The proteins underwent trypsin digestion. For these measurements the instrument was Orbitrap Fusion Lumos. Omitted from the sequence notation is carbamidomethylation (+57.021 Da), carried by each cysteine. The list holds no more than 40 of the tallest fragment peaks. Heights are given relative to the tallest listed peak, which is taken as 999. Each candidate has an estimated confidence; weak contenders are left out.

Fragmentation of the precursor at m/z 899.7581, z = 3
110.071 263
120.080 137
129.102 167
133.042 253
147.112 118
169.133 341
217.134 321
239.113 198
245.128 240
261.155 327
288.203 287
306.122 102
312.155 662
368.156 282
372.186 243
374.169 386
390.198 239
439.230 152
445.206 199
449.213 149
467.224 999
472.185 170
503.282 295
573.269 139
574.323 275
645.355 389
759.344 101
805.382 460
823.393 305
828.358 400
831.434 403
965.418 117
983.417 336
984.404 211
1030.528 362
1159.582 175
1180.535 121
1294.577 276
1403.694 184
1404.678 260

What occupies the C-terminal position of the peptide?
K (lysine).

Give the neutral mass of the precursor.
The expression (m/z − 1.00728) × 3 evaluates to 2696.252 Da.

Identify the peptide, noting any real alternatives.
#1 HTEVPTGTCPVDPFEAQWAALENK (prob. 99%)

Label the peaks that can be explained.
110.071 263 Imm-H
120.080 137 Imm-F
129.102 167 y1-18
133.042 253 Imm-C(cam)
147.112 118 y1
169.133 341 ?
217.134 321 int(PF-28)
239.113 198 b2
245.128 240 int(PF)
261.155 327 y2
288.203 287 ?
306.122 102 ?
312.155 662 int(PVD)
368.156 282 b3
372.186 243 y3-18
374.169 386 int(PFE)
390.198 239 y3
439.230 152 a4
445.206 199 int(PFEA)
449.213 149 b4-18
467.224 999 b4
472.185 170 int(CPVD)
503.282 295 y4
573.269 139 int(PFEAQ)
574.323 275 y5
645.355 389 y6
759.344 101 int(PFEAQW)
805.382 460 b8-18
823.393 305 b8
828.358 400 ?
831.434 403 y7
965.418 117 b9-18
983.417 336 b9
984.404 211 ?
1030.528 362 y9
1159.582 175 y10
1180.535 121 ?
1294.577 276 b12
1403.694 184 y12
1404.678 260 ?